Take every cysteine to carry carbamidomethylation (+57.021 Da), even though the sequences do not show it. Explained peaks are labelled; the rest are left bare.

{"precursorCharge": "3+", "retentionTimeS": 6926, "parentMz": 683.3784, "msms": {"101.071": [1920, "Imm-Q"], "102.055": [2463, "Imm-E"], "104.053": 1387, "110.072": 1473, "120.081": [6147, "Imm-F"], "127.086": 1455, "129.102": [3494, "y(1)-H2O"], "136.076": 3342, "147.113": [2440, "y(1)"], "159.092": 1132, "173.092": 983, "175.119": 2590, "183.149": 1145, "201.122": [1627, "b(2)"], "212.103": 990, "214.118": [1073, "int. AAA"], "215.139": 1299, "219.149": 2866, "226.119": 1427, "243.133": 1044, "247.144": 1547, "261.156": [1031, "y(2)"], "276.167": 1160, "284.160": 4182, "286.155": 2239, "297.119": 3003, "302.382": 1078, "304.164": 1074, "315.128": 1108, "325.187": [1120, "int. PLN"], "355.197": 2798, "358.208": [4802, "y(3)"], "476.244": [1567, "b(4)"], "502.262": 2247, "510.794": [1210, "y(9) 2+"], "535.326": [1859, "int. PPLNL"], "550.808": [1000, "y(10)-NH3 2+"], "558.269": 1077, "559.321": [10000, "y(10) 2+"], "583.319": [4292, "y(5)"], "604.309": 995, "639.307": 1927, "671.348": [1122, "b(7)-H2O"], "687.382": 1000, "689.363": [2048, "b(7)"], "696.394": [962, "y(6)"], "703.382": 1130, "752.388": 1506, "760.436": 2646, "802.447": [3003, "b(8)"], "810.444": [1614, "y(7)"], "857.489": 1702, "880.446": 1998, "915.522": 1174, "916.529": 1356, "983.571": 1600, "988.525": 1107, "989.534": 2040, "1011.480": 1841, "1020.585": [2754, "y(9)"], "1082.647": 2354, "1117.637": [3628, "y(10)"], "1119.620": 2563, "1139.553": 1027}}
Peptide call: LSQFAAALEPPLNLPQPNK (confident)
Calculated mass: 2047.1102 Da
Matched intensity: 46%
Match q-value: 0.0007
Order not fixed by the main ion series: L1-S2, Q3-F4, P11-L12, P15-Q16
Likely co-fragmented peptide: FVGFIVVSCPLK [z=2] - 247.144 b(2), 304.164 b(3), 604.309 y(5), 703.382 y(6), 915.522 y(8), 1119.620 y(10)

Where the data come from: The study covers Mus musculus and Rattus norvegicus. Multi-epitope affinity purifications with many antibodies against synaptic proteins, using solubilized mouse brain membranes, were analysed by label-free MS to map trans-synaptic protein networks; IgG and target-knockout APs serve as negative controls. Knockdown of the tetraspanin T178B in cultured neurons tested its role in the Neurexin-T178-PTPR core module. The sample: material: brain membrane fraction; treatment: none (input membranes); method: Q Exactive HF-X, HCD top25. The protease used was trypsin. Fragmentation was carried out by HCD.